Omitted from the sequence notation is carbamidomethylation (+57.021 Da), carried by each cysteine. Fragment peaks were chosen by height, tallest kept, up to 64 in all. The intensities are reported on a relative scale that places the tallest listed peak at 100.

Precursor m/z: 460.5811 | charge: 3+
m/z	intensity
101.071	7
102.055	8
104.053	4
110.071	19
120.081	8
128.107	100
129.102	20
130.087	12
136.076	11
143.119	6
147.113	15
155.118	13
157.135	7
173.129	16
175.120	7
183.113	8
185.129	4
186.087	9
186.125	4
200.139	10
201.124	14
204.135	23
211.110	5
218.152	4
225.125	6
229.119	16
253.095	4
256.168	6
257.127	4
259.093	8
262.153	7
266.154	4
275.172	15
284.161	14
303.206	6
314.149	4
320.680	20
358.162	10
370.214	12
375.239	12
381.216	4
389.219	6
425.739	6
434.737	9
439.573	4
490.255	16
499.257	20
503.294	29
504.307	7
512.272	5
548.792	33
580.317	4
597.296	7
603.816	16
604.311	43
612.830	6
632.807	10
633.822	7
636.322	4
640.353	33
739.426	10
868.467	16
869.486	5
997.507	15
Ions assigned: immonium Q = 101.071, immonium E = 102.055, immonium H = 110.071, a1 = 128.107, internal-LS-CO = 173.129, y1 = 175.120, internal-LS-H2O = 183.113, internal-LS = 201.124, internal-VE-H2O = 211.110, internal-VE = 229.119, a2 = 256.168, internal-EE = 259.093, y2 = 262.153, b2-H2O = 266.154, b2 = 284.161, y5^2 = 320.680, internal-VEE = 358.162, y6^2 = 370.214, y3 = 375.239, y7^2 = 434.737, y8-H2O^2 = 490.255, y8^2 = 499.257, y4 = 503.294, b4 = 512.272, y9^2 = 548.792, y10-H2O^2 = 603.816, y10-NH3^2 = 604.311, y5 = 640.353, y6 = 739.426, y7 = 868.467, y8 = 997.507
Proposed peptide: [+42.0106]-LQVEEVHQLSR (prob. 99%)
Calculated mass: 1378.7205 Da | Precursor mass error: +0.7 ppm | Cleavages seen: 9 of 10 | Protein: Diablo IAP-binding mitochondrial protein (DIABLO, Q9NR28) | Protein positions: 192-202 | Neutral mass: 1378.721 Da | Residues whose order the peaks leave open: L1-Q2

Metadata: The material is from Homo sapiens. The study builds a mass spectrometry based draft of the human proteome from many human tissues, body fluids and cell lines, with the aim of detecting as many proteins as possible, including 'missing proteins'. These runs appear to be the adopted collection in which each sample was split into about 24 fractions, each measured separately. Proteins were cut into peptides with trypsin. The technique used to fragment the peptides was HCD.